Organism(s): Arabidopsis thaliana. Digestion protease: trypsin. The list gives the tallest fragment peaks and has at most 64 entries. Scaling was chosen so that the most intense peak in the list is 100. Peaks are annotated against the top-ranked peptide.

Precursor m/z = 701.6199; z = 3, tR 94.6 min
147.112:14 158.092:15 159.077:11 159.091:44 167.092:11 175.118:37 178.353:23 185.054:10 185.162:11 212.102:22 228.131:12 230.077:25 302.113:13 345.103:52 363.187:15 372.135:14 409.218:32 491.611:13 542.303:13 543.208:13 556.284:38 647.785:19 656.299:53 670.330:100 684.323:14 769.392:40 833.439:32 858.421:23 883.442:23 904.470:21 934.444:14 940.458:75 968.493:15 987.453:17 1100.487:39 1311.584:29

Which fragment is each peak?
670.330	y5
940.458	y8
656.299	y11 2+
345.103	b3
159.091	immonium W
769.392	y6
1100.487	y9
556.284	y4
175.118	y1
409.218	y3
1311.584	y11
230.077	b2
883.442	y7
212.102	internal-PN
647.785	y11-NH3 2+
158.092	y1-NH3
372.135	internal-C(cam)PN
302.113	internal-DW

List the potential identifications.
1. DNDWTC(cam)PNC(cam)GNVNFSFR, probability 0.99

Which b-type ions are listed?
b2 and b3.